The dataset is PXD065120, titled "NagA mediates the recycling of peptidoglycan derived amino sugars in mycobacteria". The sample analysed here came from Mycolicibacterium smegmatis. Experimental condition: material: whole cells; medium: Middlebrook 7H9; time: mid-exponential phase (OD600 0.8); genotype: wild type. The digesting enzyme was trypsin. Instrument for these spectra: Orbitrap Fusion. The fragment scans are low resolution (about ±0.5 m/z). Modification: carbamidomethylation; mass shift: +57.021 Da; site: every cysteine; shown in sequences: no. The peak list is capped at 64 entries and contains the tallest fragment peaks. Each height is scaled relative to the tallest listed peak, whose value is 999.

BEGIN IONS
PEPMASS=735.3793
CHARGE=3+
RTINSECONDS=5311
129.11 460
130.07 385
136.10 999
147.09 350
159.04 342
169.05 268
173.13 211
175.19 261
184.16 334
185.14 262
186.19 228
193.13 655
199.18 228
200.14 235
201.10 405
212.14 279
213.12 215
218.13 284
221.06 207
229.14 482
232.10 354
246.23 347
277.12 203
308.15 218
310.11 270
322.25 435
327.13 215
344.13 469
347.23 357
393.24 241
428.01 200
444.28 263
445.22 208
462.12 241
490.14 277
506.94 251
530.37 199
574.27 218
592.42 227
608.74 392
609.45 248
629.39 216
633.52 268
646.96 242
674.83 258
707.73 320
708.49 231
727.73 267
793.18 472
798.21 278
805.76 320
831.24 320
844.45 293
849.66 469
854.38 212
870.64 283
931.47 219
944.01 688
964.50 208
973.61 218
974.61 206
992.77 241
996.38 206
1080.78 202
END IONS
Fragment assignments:
y1 +K 147.09
y2 +V 246.23
y3 +T 347.23
y10^2 608.74
y12^2 +PT 707.73
y14^2 +LG 793.18
y15^2 +L 849.66
y16^2 +Y 931.47
b2 +NN 229.14
b3 +D 344.13
y1-H2O 129.11
b3-NH3 327.13
b4-NH3 490.14
a2 201.10
immonium Y 136.10
Assignment: NNDYLLGPTHEELFTLTVK, probability 99%
Modified residues: none
Intensity explained: 32%
Backbone bonds with an ion: 9 of 18
Measured neutral mass: 2203.116 Da